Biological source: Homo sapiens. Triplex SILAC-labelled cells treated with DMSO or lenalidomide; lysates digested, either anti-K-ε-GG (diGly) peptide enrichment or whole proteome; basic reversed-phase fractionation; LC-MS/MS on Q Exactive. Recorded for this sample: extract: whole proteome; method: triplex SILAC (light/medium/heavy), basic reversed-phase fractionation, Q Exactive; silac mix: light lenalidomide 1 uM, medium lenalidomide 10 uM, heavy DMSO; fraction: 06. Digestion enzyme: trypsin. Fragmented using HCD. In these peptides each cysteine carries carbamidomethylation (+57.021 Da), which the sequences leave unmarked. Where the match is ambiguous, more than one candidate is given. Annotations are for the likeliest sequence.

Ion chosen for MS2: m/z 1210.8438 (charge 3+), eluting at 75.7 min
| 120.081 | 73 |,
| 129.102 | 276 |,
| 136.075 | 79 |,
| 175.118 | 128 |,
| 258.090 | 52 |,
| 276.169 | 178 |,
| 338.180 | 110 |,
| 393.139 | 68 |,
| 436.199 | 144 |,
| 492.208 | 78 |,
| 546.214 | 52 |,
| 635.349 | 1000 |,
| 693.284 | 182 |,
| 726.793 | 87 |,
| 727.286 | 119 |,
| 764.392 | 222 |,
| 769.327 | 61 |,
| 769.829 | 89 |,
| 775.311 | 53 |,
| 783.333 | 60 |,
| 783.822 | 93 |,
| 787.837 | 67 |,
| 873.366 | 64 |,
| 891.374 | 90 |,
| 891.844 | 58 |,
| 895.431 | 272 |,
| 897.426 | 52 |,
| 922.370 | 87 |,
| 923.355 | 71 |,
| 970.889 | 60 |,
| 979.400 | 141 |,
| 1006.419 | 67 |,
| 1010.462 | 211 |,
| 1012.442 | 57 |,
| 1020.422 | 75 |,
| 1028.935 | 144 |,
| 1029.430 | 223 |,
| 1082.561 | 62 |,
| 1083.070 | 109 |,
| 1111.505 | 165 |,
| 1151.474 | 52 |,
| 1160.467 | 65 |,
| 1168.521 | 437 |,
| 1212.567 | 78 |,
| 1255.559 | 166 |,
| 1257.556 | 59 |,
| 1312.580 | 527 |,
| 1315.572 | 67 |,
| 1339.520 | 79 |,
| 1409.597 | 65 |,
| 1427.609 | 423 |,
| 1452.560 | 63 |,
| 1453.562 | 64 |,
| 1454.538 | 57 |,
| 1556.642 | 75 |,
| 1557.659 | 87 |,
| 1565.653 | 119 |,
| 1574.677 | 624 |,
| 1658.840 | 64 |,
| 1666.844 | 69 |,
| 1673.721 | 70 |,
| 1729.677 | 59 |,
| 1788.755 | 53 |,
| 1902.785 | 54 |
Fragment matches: 175.118 y1+, 338.180 y2+, 635.349 y5+, 764.392 y6+, 895.431 y7+, 1010.462 y8+, 1111.505 y9+, 1168.521 y10+, 1255.559 y11+, 1312.580 y12+, 1427.609 y13+, 1574.677 y14+, 787.837 y14++, 1673.721 y15+, 1902.785 y17+, 276.169 b2+, 436.199 b3+, 693.284 b5+, 891.374 b7+, 1452.560 b12+, 726.793 b12++, 1565.653 b13+, 783.333 b13++, 922.370 b15++, 979.400 b16++, 1028.935 b17++, 1409.597 y13-H2O+, 1556.642 y14-H2O+, 1557.659 y14-NH3+, 873.366 b7-H2O+, 546.214 b9-NH3++, 970.889 b16-NH3++, 1020.422 b17-NH3++, 1151.474 b19-NH3++, 258.090 internal CP, 393.139 internal YDN, 492.208 internal YDNV, 120.081 imm. F, 136.075 imm. Y, 1029.430 b17++ iso1, 1453.562 b12+ iso1
Possible identities: {"FKCPCPTCGTENIYDNVFDGSGTDMEPSLYR": "confident, 99%"}
PTMs: only the fixed ones
Elemental formula: C154H228N40O54S4
Monoisotopic mass: 3629.5207 Da
Precursor mass error: -3.1 ppm
Protein's organism: Homo sapiens
Neutral mass: 3629.510 Da
Order not shown by the fragments: F1-K2, P4-C5, P6-T7, C8-N12, P27-L29